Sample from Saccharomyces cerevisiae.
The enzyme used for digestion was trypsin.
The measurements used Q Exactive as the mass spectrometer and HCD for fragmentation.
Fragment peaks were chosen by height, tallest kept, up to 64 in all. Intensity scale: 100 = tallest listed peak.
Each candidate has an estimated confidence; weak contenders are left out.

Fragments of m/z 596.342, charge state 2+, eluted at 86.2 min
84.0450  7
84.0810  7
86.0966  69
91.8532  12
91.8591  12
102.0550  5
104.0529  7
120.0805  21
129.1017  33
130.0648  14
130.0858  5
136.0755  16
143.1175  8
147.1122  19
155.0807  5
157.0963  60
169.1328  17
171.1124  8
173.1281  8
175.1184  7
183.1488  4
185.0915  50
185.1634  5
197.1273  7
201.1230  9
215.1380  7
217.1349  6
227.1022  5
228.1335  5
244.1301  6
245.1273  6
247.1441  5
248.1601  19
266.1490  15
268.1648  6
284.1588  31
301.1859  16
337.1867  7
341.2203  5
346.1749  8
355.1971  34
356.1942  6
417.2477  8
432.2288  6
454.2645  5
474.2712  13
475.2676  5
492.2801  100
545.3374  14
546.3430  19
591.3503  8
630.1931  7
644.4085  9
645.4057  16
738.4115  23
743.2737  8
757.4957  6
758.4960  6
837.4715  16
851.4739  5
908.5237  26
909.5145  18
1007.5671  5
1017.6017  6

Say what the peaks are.
y4 = 492.2801, a2 = 157.0963, b2 = 185.0915, b4 = 355.1971, y1-H2O = 129.1017, b3 = 284.1588, y8 = 908.5237, y6 = 738.4115, immonium F = 120.0805, y1 = 147.1122, y2 = 248.1601, PV-CO internal = 169.1328, b3-H2O = 266.1490, y4-H2O = 474.2712, VA internal = 171.1124, y5 = 591.3503, PFT internal = 346.1749, VAVF internal = 417.2477, VA-CO internal = 143.1175, immonium K-NH3 = 84.0810, PV internal = 197.1273, b4-H2O = 337.1867, PF-CO internal = 217.1349, PF internal = 245.1273, PVA internal = 268.1648, b5 = 454.2645, VF internal = 247.1441, y1-NH3 = 130.0858

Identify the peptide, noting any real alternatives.
SPVAVFVPFTK - secure, 99%

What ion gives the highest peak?
The ion y4 accounts for m/z 492.2801: the last 4 residues (PFTK), charge 1+.

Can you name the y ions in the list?
y1, y2, y4, y5, y6 and y8.

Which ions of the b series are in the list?
b2, b3, b4 and b5.